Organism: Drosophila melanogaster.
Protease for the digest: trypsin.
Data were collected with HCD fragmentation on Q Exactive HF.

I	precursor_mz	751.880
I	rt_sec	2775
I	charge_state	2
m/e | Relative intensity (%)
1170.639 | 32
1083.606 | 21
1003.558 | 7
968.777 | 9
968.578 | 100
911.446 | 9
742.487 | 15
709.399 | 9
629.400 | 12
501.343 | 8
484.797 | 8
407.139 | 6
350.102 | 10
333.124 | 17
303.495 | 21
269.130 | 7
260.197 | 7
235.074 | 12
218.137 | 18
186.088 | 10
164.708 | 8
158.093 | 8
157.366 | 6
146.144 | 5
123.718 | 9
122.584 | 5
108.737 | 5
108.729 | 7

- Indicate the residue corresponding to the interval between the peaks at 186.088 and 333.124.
  Observed difference: 147.036. Matching residue: methionine (M) with oxidation. Residue mass: 147.035.

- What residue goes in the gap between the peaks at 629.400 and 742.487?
  The step is 113.087; leucine or isoleucine (L/I) has residue mass 113.084 and matches it.

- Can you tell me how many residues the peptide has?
  The peptide has 13 residues.

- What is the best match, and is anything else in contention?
  NAM[Oxidation]SDPEIQQILK
Posterior probability: 99%

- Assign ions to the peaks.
  y8 at 968.578, y10 at 1170.639, y9 at 1083.606, b3 at 333.124, y6 at 742.487, y5 at 629.400, int. M[Oxidation]S at 235.074, b2 at 186.088, int. M[Oxidation]SD at 350.102, a2 at 158.093, y4 at 501.343, y8^2+ at 484.797, y2 at 260.197

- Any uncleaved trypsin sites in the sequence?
  No missed cleavages.